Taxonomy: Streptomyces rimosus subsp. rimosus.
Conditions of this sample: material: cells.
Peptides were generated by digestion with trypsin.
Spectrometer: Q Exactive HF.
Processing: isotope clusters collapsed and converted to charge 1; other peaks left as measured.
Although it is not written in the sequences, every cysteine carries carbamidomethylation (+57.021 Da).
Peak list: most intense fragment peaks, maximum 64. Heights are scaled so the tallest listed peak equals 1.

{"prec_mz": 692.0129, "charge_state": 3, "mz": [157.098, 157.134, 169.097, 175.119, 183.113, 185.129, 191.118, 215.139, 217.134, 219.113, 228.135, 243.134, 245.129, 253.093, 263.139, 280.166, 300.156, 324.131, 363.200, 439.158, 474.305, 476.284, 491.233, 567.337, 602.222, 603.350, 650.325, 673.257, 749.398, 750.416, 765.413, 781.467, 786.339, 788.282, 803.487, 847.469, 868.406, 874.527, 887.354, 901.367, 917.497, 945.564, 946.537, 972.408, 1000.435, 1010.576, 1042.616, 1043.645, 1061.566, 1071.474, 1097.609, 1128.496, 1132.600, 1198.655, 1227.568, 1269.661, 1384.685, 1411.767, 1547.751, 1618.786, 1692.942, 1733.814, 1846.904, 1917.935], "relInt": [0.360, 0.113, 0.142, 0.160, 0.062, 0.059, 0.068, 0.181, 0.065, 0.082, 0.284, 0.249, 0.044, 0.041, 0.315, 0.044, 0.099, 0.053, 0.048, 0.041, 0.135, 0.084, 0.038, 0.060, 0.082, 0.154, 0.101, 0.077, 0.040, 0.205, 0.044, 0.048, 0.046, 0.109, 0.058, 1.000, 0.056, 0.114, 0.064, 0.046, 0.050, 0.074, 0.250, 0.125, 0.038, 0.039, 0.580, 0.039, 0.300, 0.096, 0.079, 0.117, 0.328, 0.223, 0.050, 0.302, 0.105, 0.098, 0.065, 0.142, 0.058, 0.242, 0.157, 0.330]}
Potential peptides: {"GVALDAYDHADVPFETVVR": "99%"}
Modified residues: none | Error: +0.1 ppm | Share of listed intensity explained: 58% | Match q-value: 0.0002 | Protein: Linear gramicidin synthase subunit B (lgrB1, A0ABY3YSQ8) | Taxon: Streptomyces rimosus | Measured neutral mass: 2073.017 Da
Matched peaks: {"b2": 157.098, "internal AL-28": 157.134, "y1": 175.119, "internal AL": 185.129, "internal PF-28": 217.134, "b3": 228.135, "internal PF": 245.129, "internal DH": 253.093, "internal ALD": 300.156, "internal DHA": 324.131, "internal DHAD": 439.158, "y4": 474.305, "y5": 603.350, "y6": 750.416, "y7": 847.469, "y8": 946.537, "y9": 1061.566, "b11": 1128.496, "y10": 1132.600, "b12": 1227.568, "y11": 1269.661, "y12": 1384.685, "y13": 1547.751, "y14": 1618.786, "y15": 1733.814, "y16": 1846.904, "y17": 1917.935}